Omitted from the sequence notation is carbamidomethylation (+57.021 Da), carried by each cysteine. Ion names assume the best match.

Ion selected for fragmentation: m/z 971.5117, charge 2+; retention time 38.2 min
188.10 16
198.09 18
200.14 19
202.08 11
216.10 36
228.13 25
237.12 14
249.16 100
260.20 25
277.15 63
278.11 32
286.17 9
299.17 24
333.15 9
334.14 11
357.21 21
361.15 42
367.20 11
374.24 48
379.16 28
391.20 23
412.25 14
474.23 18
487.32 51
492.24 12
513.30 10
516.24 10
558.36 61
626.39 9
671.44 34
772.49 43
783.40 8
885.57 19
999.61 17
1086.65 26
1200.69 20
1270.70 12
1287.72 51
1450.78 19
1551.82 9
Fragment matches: y2 at 260.20; y3 at 374.24; y4 at 487.32; y5 at 558.36; y6 at 671.44; y7 at 772.49; y8 at 885.57; y9 at 999.61; y10 at 1086.65; y11 at 1200.69; y12 at 1287.72; y13 at 1450.78; y14 at 1551.82; b2 at 277.15; b3 at 391.20; b4 at 492.24; y3-NH3 at 357.21; y12-NH3 at 1270.70; b4-H2O at 474.23; a2 at 249.16; int. NT-CO at 188.10; int. NT-H2O at 198.09; int. NL-CO at 200.14; int. SN at 202.08; int. NT at 216.10; int. NL at 228.13; int. YN at 278.11; int. TLA at 286.17; int. ALN at 299.17; int. YNT-H2O at 361.15; int. YNT at 379.16; int. LALN at 412.25
Candidate sequences:
  IYNTYSNSNLTLALNIK (0.99)
Mods: none; Formula: C87H140N22O28; Precursor mass error: -6.1 ppm; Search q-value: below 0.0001; Measured neutral mass: 1941.009 Da; Residues whose order the peaks leave open: I1-Y2, I16-K17

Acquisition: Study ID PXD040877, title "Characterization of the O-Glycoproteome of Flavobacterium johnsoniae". The sample material stems from Flavobacterium johnsoniae UW101. The sample: strain: UW101; material: soluble fraction; extract: SDS-PAGE gel bands, trypsin digest. Digestion enzyme: trypsin. The experiment used Orbitrap Fusion Lumos as its mass spectrometer.